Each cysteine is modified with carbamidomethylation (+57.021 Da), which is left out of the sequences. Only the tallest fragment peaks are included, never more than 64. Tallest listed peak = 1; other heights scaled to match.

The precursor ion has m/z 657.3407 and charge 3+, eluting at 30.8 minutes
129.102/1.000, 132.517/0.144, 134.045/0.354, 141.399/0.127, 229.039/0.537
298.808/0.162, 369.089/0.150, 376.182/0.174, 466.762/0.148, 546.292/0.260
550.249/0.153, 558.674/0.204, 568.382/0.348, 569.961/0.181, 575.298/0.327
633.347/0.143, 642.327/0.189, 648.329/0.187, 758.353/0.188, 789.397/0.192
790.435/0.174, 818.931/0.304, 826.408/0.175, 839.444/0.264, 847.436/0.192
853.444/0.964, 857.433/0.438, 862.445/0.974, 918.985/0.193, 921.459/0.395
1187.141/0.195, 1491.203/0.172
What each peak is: y1 +D = 134.045, y16^2+ = 921.459, b2^2+ +KK = 129.102, b14^2+ = 818.931, b15^2+ +S = 862.445, b16^2+ +L = 918.985, y8-H2O = 839.444
Call: KKVVDHYENPRNVGSLD [very strong]
Mods: none
Mass error: -0.7 ppm
Intensity explained: 36%
Bonds covered: 5 of 16
Protein: Iron-sulfur cluster assembly enzyme ISCU (ISCU, Q9H1K1)
Taxon: Homo sapiens
Observed mass: 1969.000 Da
Residues the ladder does not order: V3-G14

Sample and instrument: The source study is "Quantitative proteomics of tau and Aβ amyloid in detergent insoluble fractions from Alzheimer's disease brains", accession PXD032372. Derived from Homo sapiens. Recorded for this sample: material: frontal cortex; clinical group: Alzheimer's disease. Proteins were subjected to digestion with Lys-N. How were the spectra acquired? On Orbitrap Eclipse, using HCD.